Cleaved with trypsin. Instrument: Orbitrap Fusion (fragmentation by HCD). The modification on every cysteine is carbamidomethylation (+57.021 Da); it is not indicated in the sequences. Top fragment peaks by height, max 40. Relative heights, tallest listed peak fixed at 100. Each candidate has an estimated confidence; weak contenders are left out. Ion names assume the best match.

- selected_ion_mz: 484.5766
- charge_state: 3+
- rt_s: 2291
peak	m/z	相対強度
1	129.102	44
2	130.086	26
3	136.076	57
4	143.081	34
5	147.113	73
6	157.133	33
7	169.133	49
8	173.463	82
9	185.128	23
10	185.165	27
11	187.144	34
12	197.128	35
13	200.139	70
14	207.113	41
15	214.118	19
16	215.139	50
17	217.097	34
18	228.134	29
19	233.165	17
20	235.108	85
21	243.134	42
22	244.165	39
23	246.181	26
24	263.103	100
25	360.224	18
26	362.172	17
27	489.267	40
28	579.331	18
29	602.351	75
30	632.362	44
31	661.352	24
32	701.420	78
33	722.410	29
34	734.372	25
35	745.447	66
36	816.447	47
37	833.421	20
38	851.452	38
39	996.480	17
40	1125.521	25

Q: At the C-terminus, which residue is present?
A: The residue is lysine (K).

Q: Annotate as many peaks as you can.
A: y1 at 147.11, imm(Y) at 136.08, y1-H2O at 129.10, b2 at 143.08, y1-NH3 at 130.09, y9 at 1125.52, y7 at 833.42, b3 at 214.12, y8 at 996.48

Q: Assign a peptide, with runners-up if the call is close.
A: AAAIEYLESHGYK
Reliability: secure